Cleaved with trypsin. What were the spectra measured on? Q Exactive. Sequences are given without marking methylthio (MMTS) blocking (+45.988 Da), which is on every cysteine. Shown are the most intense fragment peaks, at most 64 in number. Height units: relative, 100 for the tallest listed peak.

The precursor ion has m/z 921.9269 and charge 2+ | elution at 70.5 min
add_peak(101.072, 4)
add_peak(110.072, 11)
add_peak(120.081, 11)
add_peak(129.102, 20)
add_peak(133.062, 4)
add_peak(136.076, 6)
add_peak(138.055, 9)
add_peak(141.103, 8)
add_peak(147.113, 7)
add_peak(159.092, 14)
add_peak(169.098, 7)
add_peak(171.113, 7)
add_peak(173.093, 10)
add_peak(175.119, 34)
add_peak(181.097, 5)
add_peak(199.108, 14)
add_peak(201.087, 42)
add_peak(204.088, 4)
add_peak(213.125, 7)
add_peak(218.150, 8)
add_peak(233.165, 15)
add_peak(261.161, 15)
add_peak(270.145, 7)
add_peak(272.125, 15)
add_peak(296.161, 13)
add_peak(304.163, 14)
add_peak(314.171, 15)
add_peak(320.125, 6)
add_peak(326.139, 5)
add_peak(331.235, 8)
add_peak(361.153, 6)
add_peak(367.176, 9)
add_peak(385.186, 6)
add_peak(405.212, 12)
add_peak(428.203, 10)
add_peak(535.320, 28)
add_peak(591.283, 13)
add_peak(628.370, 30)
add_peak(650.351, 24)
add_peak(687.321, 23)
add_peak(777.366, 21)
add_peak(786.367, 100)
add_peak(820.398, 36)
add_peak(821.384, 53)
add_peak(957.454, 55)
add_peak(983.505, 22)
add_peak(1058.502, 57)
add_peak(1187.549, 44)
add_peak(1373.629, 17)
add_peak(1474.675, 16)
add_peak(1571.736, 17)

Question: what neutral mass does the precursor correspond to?
1841.839 Da, from (m/z − 1.00728) × 2.

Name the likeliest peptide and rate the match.
#1 AEAPTWETHGNLMTER, probability 0.99

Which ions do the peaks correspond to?
175.119	y1
304.163	y2
405.212	y3
820.398	y7
957.454	y8
1058.502	y9
1187.549	y10
1373.629	y11
687.321	y11^2+
1474.675	y12
1571.736	y13
786.367	y13^2+
201.087	b2
272.125	b3
777.366	y13-H2O^2+
173.093	a2
141.103	int AP-CO
169.098	int AP
171.113	int PT-CO
181.097	int PT-H2O
199.108	int PT
270.145	int APT
367.176	int PTW-H2O
385.186	int PTW
110.072	imm. H
159.092	imm. W

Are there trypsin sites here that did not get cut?
Missed cleavages: none.

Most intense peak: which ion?
mz=786.367; ion=y13^2+; description=the last 13 residues (PTWETHGNLMTER), charge 2+

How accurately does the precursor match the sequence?
Referenced to the computed m/z of 921.9256, the error is +1.4 ppm.